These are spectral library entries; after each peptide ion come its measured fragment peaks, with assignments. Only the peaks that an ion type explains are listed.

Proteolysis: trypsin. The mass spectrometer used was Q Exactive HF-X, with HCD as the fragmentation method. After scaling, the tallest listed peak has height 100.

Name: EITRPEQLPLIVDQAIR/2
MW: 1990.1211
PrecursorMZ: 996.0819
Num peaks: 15
175.121 37 y1
215.142 10 a2
243.138 9 b2
487.305 100 y4
500.291 20 b4
726.384 19 b6
931.558 21 y16^2+
967.544 12 b8
987.079 75 parent-H2O^2+
1024.620 12 y9
1265.790 10 y11
1290.733 8 b11
1491.873 16 y13
1504.854 49 b13
1817.029 7 b16
Probability correct: 0.99

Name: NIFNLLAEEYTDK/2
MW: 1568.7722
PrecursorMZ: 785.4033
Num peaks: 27
120.083 16 imm. F
129.104 2 y1-H2O
147.115 4 y1
200.142 100 a2
228.137 42 b2
233.168 7 int(IF-CO)
261.163 4 int(IF)
262.120 11 int(FN)
341.223 3 int(NLL)
357.195 2 b3-H2O
358.180 2 b3-NH3
363.192 9 y3
375.208 21 b3
472.224 4 b4-NH3
488.292 2 int(IFNL)
489.251 7 b4
526.256 11 y4
585.311 5 b5-NH3
602.337 10 b5
655.301 10 y5
766.333 3 y6-H2O
855.384 32 y7
968.469 29 y8
1081.555 11 y9
1195.600 17 y10
1325.646 4 y11-NH3
1342.671 29 y11
Probability correct: 0.99

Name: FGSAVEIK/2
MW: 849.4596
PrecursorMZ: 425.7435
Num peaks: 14
120.083 100 imm. F
129.104 23 y1-H2O
130.088 9 y1-NH3
147.115 22 y1
177.105 11 a2
205.100 13 b2
258.149 7 int(SAV)
260.201 33 y2
371.233 5 y3-H2O
387.192 5 int(SAVE)
488.315 9 y4
646.386 12 y6
685.398 5 y7-H2O
703.408 24 y7
Probability correct: 0.98

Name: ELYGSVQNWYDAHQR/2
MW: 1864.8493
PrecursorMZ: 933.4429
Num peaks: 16
136.078 79 imm. Y
175.121 87 y1
215.142 75 a2
243.138 57 b2
303.183 52 y2
440.244 54 y3
511.282 75 y4
626.303 58 y5
789.376 87 y6
812.375 50 y13^2+
924.941 56 parent-NH3^2+
975.456 63 y7
1089.499 83 y8
1217.562 100 y9
1222.583 98 b10-H2O
1460.683 45 y12
Probability correct: 0.99